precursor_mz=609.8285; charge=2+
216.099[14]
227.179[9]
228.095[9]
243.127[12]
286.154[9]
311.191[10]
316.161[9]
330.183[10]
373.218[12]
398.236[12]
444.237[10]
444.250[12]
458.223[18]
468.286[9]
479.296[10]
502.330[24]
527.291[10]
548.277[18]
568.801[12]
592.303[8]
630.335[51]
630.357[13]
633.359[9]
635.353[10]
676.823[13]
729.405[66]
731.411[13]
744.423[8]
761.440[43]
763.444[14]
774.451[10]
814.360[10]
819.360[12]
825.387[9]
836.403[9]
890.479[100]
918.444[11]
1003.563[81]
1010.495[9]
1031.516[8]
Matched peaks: y4 502.330, y6 761.440, y7 890.479, y8 1003.563, b2 216.099, b4 458.223
Peptide call: SQLEQMTLLR
Match confidence: 90%
Modifications: none
Precursor mass error: -1.1 ppm
Matched intensity: 38%
Cleavages seen: 4 of 9
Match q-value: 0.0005
Order not shown by the fragments: S1-Q2, Q5-M6, T7-R10

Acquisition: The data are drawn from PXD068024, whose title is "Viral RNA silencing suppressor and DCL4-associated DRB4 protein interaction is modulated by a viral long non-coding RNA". This one is from Nicotiana benthamiana. Sample details: material: leaf; treatment: TurboID-EYFP-p14 (bait); extract: streptavidin enrichment of biotinylated proteins; dose: 200 µM biotin; time: 40 h post-infiltration plus 6 h biotin; method: timsTOF Pro 2, DDA. Enzyme: trypsin.